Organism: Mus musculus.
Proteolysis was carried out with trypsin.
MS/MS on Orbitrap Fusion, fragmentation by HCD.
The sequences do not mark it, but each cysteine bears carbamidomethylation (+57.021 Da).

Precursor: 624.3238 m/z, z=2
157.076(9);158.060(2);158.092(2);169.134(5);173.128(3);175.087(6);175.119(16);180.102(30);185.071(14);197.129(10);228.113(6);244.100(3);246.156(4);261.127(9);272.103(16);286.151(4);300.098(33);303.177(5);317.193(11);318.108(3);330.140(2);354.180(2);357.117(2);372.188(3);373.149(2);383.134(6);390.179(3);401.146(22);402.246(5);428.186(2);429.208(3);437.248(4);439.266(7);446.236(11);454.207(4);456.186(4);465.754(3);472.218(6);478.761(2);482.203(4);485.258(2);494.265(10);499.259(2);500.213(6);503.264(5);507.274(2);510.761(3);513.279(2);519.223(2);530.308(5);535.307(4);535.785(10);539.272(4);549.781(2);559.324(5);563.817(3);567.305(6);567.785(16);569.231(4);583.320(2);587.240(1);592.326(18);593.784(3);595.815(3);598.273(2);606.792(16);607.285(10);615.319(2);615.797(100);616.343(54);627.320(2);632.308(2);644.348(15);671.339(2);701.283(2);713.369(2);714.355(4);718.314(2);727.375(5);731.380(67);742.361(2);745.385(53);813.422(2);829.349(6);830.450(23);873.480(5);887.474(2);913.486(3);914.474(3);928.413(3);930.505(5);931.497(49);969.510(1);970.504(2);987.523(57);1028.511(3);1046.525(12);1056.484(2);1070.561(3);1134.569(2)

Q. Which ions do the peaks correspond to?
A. 175.119 y1, 246.156 y2, 317.193 y3, 446.236 y4, 559.324 y5, 616.343 y6, 745.385 y7, 987.523 y8, 494.265 y8++, 1134.569 y9, 567.785 y9++, 261.127 b2, 503.264 b3, 632.308 b4, 158.092 y1-NH3, 429.208 y4-NH3, 727.375 y7-H2O, 969.510 y8-H2O, 970.504 y8-NH3, 1070.561 y9-CH4SO, 535.785 y9-CH4SO++, 197.129 b2-CH4SO, 439.266 b3-CH4SO, 485.258 b3-H2O, 592.326 parent-CH4SO++, 615.319 parent-H2O++, 519.223 internal M[+15.9949]K[+114.0429]E

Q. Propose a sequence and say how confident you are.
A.
- LM[+15.9949]K[+114.0429]EGLEAAR (prob. 0.99)

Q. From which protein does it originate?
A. Betaine--homocysteine S-methyltransferase 1 (Bhmt, O35490), residues 230 to 239.

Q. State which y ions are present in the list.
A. y1, y2, y3, y4, y5, y6, y7, y8 and y9.

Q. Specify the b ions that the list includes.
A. b2, b3 and b4.

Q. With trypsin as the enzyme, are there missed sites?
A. No, none.